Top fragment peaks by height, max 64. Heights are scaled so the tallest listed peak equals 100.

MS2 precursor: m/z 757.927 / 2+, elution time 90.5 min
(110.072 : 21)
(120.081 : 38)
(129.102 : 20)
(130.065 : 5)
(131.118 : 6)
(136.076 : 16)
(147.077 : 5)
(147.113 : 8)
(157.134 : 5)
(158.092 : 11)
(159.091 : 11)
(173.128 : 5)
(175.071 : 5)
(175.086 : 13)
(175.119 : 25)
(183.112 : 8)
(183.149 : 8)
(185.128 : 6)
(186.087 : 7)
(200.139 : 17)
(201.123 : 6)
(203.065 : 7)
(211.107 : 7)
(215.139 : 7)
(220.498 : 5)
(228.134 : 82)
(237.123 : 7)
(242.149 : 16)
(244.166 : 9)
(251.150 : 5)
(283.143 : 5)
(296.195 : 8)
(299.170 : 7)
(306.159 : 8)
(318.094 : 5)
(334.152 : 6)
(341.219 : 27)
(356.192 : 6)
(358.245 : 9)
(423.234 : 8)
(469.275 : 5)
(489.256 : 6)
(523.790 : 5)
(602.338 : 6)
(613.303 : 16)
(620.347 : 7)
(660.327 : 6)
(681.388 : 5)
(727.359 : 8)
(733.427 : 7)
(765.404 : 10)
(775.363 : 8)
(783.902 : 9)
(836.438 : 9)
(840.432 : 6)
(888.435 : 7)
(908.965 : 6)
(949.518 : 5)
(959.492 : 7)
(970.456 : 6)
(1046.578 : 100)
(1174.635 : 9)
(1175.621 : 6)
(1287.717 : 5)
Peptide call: LNLQPLAYLWQR [0.99]
Calculated monoisotopic mass: 1513.8405 Da
Matched intensity: 53%
From protein: Diphthine--ammonia ligase (DPH6, Q7L8W6)
Protein positions: 133-144
Species: Homo sapiens
Measured neutral mass: 1513.839 Da
Residues whose order the peaks leave open: L1-N2, W10-Q11
Peak annotations:
- 175.12: y1
- 489.26: y3
- 602.34: y4
- 765.40: y5
- 836.44: y6
- 949.52: y7
- 1046.58: y8
- 523.79: y8++
- 1174.64: y9
- 1287.72: y10
- 228.13: b2
- 341.22: b3
- 469.28: b4
- 158.09: y1-NH3
- 211.11: b2-NH3
- 733.43: b7-NH3
- 200.14: a2
- 157.13: internal LA-CO
- 185.13: internal LA
- 242.15: internal LQ
- 356.19: internal NLQ
- 136.08: immonium Y
- 159.09: immonium W

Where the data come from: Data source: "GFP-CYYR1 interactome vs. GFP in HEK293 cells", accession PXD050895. Sample: Homo sapiens. Sample details: strain: HEK293; material: cell lysate; extract: GFP-Trap affinity pull-down. The digesting enzyme was trypsin. Fragmentation by HCD; spectra measured on Q Exactive HF-X.